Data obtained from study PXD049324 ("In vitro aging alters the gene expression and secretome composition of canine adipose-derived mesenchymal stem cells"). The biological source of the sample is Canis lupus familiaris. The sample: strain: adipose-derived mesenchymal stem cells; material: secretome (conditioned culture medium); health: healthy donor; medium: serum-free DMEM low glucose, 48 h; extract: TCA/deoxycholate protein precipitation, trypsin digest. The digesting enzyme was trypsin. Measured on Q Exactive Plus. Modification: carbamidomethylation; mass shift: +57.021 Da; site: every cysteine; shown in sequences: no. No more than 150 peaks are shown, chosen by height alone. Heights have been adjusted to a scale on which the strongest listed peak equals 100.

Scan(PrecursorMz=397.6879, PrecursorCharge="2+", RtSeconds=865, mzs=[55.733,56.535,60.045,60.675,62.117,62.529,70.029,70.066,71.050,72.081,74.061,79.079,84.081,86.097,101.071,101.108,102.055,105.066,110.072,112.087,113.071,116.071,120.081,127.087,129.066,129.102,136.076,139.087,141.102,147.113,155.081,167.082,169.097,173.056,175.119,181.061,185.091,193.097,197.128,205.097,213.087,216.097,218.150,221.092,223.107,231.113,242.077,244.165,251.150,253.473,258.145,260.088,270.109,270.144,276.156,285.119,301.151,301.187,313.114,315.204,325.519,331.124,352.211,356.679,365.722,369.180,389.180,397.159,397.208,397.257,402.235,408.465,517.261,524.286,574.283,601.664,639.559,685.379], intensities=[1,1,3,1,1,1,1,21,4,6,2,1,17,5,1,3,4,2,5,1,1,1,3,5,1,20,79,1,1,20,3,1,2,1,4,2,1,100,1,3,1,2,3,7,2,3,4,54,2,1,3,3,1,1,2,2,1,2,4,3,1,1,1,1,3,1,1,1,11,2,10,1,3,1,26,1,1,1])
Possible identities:
1) GYGDSAPK (99%)
PTMs: none
Intensity explained: 76%
Backbone bonds with an ion: 7 of 7
Residues whose order the peaks leave open: none
Marked peaks:
Imm-S	60.045
Imm-P	70.066
Imm-K-NH3	84.081
Imm-K	101.108
y1-H2O	129.102
Imm-Y	136.076
int(AP-CO)	141.102
y1	147.113
int(AP)	169.097
int(GD)	173.056
a2	193.097
b2	221.092
int(GDS-H2O)	242.077
y2	244.165
int(GDS)	260.088
y3	315.204
int(GDSA)	331.124
y7^2	369.180
y4	402.235
y5	517.261
y6	574.283